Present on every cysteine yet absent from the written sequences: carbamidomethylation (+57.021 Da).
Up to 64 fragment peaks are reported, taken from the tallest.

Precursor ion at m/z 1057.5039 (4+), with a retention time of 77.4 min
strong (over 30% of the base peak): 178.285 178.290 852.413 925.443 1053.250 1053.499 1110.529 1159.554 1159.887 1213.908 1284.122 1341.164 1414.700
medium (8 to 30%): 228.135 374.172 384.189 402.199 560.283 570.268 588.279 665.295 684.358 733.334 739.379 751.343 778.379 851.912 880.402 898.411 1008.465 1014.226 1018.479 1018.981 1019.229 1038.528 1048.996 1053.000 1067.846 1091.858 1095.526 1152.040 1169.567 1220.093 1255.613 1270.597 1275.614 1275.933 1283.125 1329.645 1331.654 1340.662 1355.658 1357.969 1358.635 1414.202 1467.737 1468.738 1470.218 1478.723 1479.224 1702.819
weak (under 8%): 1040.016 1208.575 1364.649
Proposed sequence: GVSGTWYFGANMEFIGATMQQTVHAEQSAISHAWLSGEK (0.90)
Intensity explained: 61%
Bonds covered: 14 of 38
Protein match: Cytidine deaminase (cdd, Q8X648)
Protein positions: 79-117
Organism: Escherichia coli
Order taken from the database: G1-V2, S3-T5, G9-A10, N11-M12, M19-Q20, Q21-K39
Labelled peaks: [(1040.016, "y19^2"), (1169.567, "y21^2"), (1220.093, "y22^2"), (1255.613, "y23^2"), (1284.122, "y24^2"), (1340.662, "y25^2"), (1414.202, "y26^2"), (1478.723, "y27^2"), (1067.846, "y29^3"), (1110.529, "y31^3"), (1159.554, "y32^3"), (1213.908, "y33^3"), (1275.933, "y34^3"), (1018.479, "y37^4"), (402.199, "b5"), (588.279, "b6"), (751.343, "b7"), (898.411, "b8"), (1095.526, "y20-NH3^2"), (1275.614, "y24-NH3^2"), (1331.654, "y25-H2O^2"), (1470.218, "y27-NH3^2"), (384.189, "b5-H2O"), (570.268, "b6-H2O"), (733.334, "b7-H2O"), (880.402, "b8-H2O"), (1008.465, "b10-H2O"), (560.283, "a6"), (1053.000, "parent-H2O^4"), (1053.250, "parent-NH3^4"), (1053.499, "parent-NH3^4 iso1"), (1159.887, "y32^3 iso1"), (1341.164, "y25^2 iso1"), (1414.700, "y26^2 iso1"), (1479.224, "y27^2 iso1")]

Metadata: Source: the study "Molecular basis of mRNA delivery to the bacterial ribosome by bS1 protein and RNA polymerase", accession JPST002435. The analysed material came from Escherichia coli. Sample conditions: fraction: peptide SEC fraction 6. The peptides result from digestion with trypsin. The mass spectrometer used was Orbitrap Fusion Lumos, with HCD as the fragmentation method.